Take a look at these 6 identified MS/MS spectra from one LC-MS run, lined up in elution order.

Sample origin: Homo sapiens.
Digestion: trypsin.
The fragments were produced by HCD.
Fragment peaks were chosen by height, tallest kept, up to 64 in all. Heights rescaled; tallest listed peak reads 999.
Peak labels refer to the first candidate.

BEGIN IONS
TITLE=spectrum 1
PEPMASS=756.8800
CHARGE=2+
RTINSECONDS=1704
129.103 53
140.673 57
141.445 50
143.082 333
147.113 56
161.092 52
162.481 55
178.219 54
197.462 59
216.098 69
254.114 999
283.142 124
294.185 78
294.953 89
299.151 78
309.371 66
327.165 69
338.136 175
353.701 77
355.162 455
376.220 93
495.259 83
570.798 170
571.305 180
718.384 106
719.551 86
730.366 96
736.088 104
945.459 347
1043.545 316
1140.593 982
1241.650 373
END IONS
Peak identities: {"147.113": "y1", "376.220": "y3", "718.384": "y6", "1043.545": "y9", "1140.593": "y10", "570.798": "y10++", "1241.650": "y11", "129.103": "y1-H2O", "254.114": "b2-H2O", "355.162": "b3-H2O", "294.185": "int(PPV)", "327.165": "int(QTP)", "571.305": "y10++ 13C"}
Sequence: [Acetyl]-TQTPPVEENVTQK
Chance of being right: 0.99
Modifications: acetylation on the N-terminus; Bonds covered: 6 of 12

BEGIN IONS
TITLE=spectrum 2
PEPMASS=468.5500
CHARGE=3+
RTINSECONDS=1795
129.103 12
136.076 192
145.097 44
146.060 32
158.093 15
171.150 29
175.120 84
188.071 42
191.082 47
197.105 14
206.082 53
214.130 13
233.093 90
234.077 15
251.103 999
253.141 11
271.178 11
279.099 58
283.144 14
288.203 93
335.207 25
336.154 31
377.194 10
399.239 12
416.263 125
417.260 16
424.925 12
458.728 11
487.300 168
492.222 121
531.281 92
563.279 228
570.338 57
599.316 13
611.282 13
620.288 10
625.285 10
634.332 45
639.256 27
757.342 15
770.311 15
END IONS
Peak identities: {"175.120": "y1", "288.203": "y2", "416.263": "y3", "487.300": "y4", "634.332": "y5", "563.279": "y9++", "279.099": "b2", "492.222": "b4", "770.311": "b6", "158.093": "y1-NH3", "271.178": "y2-NH3", "399.239": "y3-NH3", "570.338": "y5-CH4SO", "531.281": "y9-CH4SO++", "251.103": "a2", "214.130": "int(GR)", "377.194": "int(YGR)", "136.076": "imm. Y"}
Sequence: DYGRYDM[Oxidation]AQLR
Chance of being right: 0.99
Modifications: oxidation on M7; Bonds covered: 7 of 10

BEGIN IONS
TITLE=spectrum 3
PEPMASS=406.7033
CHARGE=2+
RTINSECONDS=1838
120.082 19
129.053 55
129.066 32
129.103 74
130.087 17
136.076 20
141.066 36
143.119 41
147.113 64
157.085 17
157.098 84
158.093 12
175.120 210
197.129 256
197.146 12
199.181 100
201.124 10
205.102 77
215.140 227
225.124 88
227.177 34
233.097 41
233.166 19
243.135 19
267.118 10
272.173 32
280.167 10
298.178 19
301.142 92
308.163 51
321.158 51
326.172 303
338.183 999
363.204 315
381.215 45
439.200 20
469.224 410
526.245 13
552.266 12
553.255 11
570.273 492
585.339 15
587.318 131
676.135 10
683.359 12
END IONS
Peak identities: {"175.120": "y1", "338.183": "y2", "469.224": "y3", "570.273": "y4", "683.359": "y5", "243.135": "b2", "158.093": "y1-NH3", "321.158": "y2-NH3", "552.266": "y4-H2O", "225.124": "b2-H2O", "326.172": "b3-H2O", "215.140": "a2", "205.102": "int(TM-CO)", "233.097": "int(TM)", "136.076": "imm. Y"}
Sequence: Q[Deamidated]LTMYR
Chance of being right: 0.99
Modifications: deamidation on Q1; Bonds covered: 5 of 5

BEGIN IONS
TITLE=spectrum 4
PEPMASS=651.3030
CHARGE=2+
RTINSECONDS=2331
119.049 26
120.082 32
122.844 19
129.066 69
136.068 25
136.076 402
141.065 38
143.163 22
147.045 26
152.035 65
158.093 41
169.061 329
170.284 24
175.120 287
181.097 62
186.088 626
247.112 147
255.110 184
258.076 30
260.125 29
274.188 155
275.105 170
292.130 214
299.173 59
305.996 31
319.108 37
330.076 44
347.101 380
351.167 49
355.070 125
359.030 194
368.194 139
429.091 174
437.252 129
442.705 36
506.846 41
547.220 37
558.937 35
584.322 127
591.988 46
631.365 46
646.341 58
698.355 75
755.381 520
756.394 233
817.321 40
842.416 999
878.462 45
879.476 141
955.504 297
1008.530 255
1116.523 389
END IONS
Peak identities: {"175.120": "y1", "274.188": "y2", "437.252": "y3", "584.322": "y4", "698.355": "y5", "755.381": "y6", "842.416": "y7", "955.504": "y8", "347.101": "b3", "547.220": "b5", "158.093": "y1-NH3", "169.061": "b2-H2O", "330.076": "b3-NH3", "319.108": "a3", "120.082": "imm. F", "136.076": "imm. Y"}
Sequence: GQ[Deamidated]C[Carbamidomethyl]LSGNFYVR
Chance of being right: 0.99
Modifications: deamidation on Q2 and carbamidomethylation on C3; Bonds covered: 8 of 10

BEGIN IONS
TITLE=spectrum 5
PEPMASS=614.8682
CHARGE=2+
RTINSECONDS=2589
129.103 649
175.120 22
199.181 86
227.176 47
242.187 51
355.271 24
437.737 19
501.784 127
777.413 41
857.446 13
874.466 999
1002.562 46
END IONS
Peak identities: {"175.120": "y1", "777.413": "y7", "874.466": "y8", "437.737": "y8++", "1002.562": "y9", "501.784": "y9++", "227.176": "b2", "355.271": "b3", "857.446": "y8-NH3", "199.181": "a2", "242.187": "int(LK)"}
Sequence: LLKPGGMMLLR
Chance of being right: 0.90
Modifications: none; Bonds covered: 4 of 10

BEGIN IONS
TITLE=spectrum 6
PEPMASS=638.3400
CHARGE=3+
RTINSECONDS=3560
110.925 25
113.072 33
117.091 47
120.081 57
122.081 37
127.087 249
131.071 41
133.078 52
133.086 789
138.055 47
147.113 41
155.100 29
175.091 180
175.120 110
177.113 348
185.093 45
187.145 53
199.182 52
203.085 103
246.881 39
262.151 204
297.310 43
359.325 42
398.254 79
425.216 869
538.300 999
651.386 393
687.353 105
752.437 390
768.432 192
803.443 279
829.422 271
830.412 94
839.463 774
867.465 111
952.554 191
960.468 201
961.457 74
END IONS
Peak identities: {"175.120": "y1", "262.151": "y2", "425.216": "y3", "538.300": "y4", "651.386": "y5", "752.437": "y6", "839.463": "y7", "952.554": "y8", "830.412": "b9", "961.457": "b10", "175.091": "int(AM-CO)", "203.085": "int(AM)"}
Sequence: [Acetyl]-AMTTGAIAAMLSTILYSR
Chance of being right: 0.90
Modifications: acetylation on the N-terminus; Bonds covered: 9 of 17